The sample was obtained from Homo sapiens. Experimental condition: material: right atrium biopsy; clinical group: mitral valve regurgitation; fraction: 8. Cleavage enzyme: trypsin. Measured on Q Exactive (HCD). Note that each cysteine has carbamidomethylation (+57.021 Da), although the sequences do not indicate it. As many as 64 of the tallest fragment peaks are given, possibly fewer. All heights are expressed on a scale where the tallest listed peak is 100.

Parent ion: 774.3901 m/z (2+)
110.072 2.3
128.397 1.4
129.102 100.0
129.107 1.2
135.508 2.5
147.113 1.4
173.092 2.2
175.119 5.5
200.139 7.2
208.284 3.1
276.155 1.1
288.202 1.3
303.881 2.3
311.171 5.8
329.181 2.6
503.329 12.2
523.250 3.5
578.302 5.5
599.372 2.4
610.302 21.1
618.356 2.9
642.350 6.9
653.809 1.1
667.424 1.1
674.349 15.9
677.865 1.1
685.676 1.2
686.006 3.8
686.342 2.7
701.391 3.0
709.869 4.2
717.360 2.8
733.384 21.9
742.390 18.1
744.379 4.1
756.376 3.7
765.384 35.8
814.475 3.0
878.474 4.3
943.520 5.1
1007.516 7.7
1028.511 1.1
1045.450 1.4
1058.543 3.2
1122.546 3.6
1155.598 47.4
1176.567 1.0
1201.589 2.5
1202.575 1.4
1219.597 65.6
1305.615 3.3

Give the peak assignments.
175.119 y1, 288.202 y2, 503.329 y4, 618.356 y5, 765.384 y6, 878.474 y7, 1007.516 y8, 1122.546 y9, 1219.597 y10, 610.302 y10^2, 674.349 y11^2, 709.869 y12^2, 329.181 b3, 1045.450 b9, 701.391 y6-CH4SO, 814.475 y7-CH4SO, 943.520 y8-CH4SO, 1058.543 y9-CH4SO, 1155.598 y10-CH4SO, 1201.589 y10-H2O, 1202.575 y10-NH3, 578.302 y10-CH4SO^2, 642.350 y11-CH4SO^2, 677.865 y12-CH4SO^2, 311.171 b3-H2O, 523.250 b5-H2O, 173.092 a2, 742.390 precursor-CH4SO^2, 200.139 int AK

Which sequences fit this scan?
EAKPDELM[+15.9949]DSKLR
ID confidence: 99%
Other contenders: none

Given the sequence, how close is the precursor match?
The computed m/z is 774.3903; the error is therefore -0.3 ppm.

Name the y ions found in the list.
y1, y2, y4, y5, y6, y7, y8, y9, y10, y11 and y12.